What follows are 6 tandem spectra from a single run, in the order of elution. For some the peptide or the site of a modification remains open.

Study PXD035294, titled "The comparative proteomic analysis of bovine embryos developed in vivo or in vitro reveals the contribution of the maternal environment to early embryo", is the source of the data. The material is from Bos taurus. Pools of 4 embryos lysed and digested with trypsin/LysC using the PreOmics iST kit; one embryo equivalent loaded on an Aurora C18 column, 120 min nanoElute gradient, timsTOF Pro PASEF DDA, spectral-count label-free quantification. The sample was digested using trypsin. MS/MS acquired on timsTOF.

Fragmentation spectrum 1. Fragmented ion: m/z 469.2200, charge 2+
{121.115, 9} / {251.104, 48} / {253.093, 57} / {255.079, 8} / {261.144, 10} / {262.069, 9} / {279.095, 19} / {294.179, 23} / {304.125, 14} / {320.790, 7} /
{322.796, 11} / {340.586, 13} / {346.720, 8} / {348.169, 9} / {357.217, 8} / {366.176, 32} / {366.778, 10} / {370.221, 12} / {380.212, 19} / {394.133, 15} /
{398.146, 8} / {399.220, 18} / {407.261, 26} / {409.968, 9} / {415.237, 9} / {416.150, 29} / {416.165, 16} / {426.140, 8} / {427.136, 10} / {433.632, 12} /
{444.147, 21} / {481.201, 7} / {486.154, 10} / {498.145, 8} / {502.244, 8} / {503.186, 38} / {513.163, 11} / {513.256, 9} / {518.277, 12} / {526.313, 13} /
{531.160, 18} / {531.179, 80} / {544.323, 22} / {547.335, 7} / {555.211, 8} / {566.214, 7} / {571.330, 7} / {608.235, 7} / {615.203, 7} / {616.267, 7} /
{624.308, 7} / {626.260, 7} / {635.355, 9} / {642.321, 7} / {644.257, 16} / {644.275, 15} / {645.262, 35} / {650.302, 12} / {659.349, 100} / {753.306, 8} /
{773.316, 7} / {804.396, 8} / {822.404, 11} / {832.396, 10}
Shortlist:
#1 DYDHLFK - confident, 99%
Share of listed intensity explained: 48%
Labelled peaks:
y2	294.179
y3	407.261
y4	544.323
y5	659.349
y6	822.404
b2	279.095
b4	531.179
b5	644.275
y4-H2O	526.313
y5-NH3	642.321
y6-H2O	804.396
b4-H2O	513.163
b5-H2O	626.260
b6-H2O	773.316
a2	251.104
a4	503.186
a5	616.267
int(DHL)	366.176
int(YDH)	416.150

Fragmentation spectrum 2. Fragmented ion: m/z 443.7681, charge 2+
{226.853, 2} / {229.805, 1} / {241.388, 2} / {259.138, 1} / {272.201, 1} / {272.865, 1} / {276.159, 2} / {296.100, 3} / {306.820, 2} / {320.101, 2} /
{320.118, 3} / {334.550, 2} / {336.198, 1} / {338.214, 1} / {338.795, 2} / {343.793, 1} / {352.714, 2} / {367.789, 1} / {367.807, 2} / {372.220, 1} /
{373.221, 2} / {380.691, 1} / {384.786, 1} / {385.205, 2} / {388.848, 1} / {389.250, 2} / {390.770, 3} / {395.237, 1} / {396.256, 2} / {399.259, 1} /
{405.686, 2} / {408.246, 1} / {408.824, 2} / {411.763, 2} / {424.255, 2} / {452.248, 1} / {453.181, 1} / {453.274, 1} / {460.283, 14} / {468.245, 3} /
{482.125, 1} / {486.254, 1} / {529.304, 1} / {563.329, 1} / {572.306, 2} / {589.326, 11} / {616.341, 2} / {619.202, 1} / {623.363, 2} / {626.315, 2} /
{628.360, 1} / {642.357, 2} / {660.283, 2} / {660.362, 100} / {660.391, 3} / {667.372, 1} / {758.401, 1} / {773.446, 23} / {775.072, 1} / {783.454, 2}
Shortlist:
#1 LIAEALTR - confident, 99%
Share of listed intensity explained: 65%
Labelled peaks:
y3	389.250
y4	460.283
y5	589.326
y6	660.362
y7	773.446
y2-NH3	259.138
y3-NH3	372.220
y6-H2O	642.357
int(IAEA)	385.205

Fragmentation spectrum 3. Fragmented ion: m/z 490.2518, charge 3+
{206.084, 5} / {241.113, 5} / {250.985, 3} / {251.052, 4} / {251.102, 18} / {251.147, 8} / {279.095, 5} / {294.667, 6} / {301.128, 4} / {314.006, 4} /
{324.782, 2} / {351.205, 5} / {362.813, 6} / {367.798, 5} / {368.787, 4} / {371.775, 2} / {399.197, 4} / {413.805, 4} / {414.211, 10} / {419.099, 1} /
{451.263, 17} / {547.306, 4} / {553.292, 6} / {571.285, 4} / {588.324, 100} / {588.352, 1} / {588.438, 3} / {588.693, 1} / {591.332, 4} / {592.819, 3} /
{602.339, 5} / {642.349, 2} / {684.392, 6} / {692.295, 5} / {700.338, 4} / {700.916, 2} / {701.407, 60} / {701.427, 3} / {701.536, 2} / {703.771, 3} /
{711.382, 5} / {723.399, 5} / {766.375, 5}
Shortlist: unknown

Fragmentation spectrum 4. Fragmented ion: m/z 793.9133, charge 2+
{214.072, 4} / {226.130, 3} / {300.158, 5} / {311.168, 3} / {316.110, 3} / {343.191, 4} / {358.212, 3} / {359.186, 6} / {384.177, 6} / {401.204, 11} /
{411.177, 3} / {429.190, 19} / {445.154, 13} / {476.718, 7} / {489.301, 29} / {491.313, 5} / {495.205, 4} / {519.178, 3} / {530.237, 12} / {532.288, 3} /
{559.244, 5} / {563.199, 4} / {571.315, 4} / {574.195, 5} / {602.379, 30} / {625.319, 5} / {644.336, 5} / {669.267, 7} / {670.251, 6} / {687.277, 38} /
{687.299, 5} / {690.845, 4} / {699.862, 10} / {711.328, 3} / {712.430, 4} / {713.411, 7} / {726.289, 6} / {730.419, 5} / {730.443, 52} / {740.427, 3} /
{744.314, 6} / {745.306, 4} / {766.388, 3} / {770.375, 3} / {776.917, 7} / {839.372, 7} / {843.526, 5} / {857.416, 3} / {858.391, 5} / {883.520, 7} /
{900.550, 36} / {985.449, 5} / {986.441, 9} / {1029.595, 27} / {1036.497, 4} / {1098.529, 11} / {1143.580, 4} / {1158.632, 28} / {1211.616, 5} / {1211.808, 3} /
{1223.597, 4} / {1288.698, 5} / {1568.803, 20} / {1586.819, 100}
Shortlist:
#1 LGEEEEGIQLLQTK - confident, 99%
Share of listed intensity explained: 73%
Labelled peaks:
y4	489.301
y5	602.379
y6	730.443
y7	843.526
y8	900.550
y9	1029.595
y10	1158.632
y11(2+)	644.336
b3	300.158
b4	429.190
b6	687.277
b7	744.314
b9	985.449
b10	1098.529
b11	1211.616
y3-H2O	358.212
y3-NH3	359.186
y6-H2O	712.430
y6-NH3	713.411
y8-NH3	883.520
y10-NH3(2+)	571.315
y12-H2O(2+)	699.862
b6-H2O	669.267
b7-H2O	726.289
b8-H2O	839.372
a4	401.204
precursor	1586.819
int(GEE)	316.110
int(GEEE)	445.154

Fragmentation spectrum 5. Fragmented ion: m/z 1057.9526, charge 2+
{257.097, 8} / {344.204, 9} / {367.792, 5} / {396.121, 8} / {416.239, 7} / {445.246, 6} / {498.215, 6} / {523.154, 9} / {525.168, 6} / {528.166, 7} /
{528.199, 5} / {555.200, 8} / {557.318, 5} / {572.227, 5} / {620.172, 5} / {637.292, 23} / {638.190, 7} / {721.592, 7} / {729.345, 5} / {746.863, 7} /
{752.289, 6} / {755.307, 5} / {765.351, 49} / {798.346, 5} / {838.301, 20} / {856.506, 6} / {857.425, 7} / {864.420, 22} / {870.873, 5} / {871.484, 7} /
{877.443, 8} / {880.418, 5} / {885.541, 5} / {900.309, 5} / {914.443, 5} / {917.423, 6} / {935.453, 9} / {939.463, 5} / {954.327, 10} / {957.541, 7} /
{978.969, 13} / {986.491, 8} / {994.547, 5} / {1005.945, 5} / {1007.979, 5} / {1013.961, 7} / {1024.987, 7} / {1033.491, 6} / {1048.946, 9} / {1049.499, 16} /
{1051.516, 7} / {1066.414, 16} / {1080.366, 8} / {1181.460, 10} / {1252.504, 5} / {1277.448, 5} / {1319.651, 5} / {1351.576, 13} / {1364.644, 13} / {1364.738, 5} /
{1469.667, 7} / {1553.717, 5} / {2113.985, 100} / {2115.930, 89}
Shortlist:
#1 DEYDDLSDLNAVQM(ox)ESVR - fairly confident, 90%
Share of listed intensity explained: 26%
Labelled peaks:
y5	637.292
y6	765.351
y7	864.420
y8	935.453
y9	1049.499
y12	1364.644
b5	638.190
b7	838.301
b9	1066.414
b5-H2O	620.172
precursor-H2O(2+)	1048.946

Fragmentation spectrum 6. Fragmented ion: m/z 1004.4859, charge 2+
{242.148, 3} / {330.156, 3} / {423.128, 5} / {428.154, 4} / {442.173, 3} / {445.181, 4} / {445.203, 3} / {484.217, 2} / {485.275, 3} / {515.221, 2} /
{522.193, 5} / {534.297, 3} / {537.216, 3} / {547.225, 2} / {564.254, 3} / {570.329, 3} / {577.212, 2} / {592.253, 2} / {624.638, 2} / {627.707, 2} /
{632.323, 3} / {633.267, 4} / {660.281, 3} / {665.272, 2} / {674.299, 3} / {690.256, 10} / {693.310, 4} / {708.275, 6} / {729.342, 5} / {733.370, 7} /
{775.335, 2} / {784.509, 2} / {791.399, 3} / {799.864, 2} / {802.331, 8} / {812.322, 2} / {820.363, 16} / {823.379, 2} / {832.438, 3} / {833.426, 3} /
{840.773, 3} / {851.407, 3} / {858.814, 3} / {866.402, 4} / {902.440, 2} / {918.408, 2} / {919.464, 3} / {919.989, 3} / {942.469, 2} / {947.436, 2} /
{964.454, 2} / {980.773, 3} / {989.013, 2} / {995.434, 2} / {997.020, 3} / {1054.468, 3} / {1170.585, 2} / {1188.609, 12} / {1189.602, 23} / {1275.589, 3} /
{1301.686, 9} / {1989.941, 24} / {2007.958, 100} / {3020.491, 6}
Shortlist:
#1 QGVC(cam)FDIPTASVTEVQEK - fairly confident, 90%
Share of listed intensity explained: 51%
Labelled peaks:
y5	632.323
y6	733.370
y7	832.438
y8	919.464
y11	1188.609
y12	1301.686
b4	445.181
b5	592.253
b7	820.363
b12	1275.589
y4-H2O	485.275
y8-NH3	902.440
b4-NH3	428.154
b6-NH3	690.256
a5	564.254
precursor	2007.958
int(C(cam)FD)	423.128